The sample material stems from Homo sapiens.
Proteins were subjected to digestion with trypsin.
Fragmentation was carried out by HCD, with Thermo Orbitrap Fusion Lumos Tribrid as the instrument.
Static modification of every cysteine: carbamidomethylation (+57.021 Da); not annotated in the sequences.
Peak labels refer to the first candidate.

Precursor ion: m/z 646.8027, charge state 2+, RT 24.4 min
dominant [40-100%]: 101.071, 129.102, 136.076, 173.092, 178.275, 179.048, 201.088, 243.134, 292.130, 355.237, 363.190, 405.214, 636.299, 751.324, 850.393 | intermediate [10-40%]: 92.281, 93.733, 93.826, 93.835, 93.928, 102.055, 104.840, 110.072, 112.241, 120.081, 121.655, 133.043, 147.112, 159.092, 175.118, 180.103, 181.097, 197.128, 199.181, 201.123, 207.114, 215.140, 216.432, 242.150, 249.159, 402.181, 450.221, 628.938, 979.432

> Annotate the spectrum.
147.112 y1 +K; 363.190 y3 +SE; 450.221 y4 +S; 636.299 y5 +W; 751.324 y6 +D; 850.393 y7 +V; 979.432 y8 +E; 201.088 b2 +EA; 129.102 y1-H2O; 102.055 a1; 173.092 a2; 159.092 immonium W

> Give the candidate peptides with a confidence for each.
EALEVDWSSEK
Reliability: almost certain
Close rivals: none

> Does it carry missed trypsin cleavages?
Zero.

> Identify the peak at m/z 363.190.
m/z 363.190 is due to y3, that is, the last 3 residues (SEK), charge 1+.

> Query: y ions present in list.
y1, y3, y4, y5, y6, y7 and y8.

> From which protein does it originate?
SUMO-activating enzyme subunit 1 (SAE1, Q9UBE0), residues 218 to 228.